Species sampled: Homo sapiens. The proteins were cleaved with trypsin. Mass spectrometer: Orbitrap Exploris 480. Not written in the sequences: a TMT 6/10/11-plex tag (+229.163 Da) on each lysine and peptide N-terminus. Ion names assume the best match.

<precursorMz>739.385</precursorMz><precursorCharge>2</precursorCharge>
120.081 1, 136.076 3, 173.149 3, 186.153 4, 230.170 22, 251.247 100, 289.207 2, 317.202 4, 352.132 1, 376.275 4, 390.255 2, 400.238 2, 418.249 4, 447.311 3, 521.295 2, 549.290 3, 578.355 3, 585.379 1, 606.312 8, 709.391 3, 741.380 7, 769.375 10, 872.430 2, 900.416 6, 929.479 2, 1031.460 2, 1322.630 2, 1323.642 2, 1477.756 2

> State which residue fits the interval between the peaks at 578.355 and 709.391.
Gap of 131.036 observed, consistent with residue mass 131.040 for methionine (M).

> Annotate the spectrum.
Y immonium = 136.08 | cleaved tag = 230.17 | a1 = 289.21 | b1 = 317.20 | internal-MGY = 352.13 | y1 = 376.28 | a2 = 390.26 | b2-H2O = 400.24 | b2 = 418.25 | y2 = 447.31 | a3 = 521.30 | b3 = 549.29 | y3 = 578.36 | b4 = 606.31 | y4 = 709.39 | a5 = 741.38 | b5 = 769.38 | b6 = 900.42 | y6 = 929.48 | b7 = 1031.46 | prec = 1477.76

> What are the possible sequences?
{"STMGYMMAK": "very strong, 99%"}

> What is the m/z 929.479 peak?
The peak at m/z 929.479 comes from y6, that is, the last 6 residues (GYMMAK), charge 1+.

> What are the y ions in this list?
y1, y2, y3, y4 and y6.

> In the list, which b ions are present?
b1, b2, b3, b4, b5, b6 and b7.

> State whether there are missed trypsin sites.
Count: 0.